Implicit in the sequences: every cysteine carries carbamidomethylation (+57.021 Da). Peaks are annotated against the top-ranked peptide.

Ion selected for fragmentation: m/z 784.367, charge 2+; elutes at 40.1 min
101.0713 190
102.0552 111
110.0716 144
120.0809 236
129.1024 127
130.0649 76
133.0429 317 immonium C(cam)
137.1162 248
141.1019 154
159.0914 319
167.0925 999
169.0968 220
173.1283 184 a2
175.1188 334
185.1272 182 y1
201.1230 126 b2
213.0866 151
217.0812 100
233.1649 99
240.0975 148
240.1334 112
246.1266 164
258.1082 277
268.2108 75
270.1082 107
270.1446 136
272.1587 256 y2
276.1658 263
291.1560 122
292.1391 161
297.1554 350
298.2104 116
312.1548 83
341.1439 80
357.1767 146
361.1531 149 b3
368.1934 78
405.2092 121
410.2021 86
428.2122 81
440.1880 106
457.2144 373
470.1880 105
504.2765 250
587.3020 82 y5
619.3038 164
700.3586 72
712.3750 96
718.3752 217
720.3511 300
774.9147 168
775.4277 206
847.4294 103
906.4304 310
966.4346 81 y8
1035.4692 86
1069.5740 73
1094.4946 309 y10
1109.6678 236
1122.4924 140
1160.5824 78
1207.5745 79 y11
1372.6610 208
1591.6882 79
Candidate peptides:
* SLCIGATYDVTDSR[+10.0083], probability 85%
* other, probability 15%
Mods: a heavy SILAC label on R14
Formula: C58[13C]6H104N14[15N]4O25S
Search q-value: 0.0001
From protein: Pescadillo homolog (PES1, O00541)
Position in protein: 359-372

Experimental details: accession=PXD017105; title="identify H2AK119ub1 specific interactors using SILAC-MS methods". Organism(s): Homo sapiens. The sample: strain: HEK293T; material: nuclear extract pull-down; extract: mononucleosome pull-down, in-gel digest; bait: H2AK119ub1 mononucleosome and unmodified H2A mononucleosome mixed. Proteins were digested with trypsin. How were the spectra acquired? On Q Exactive, using HCD.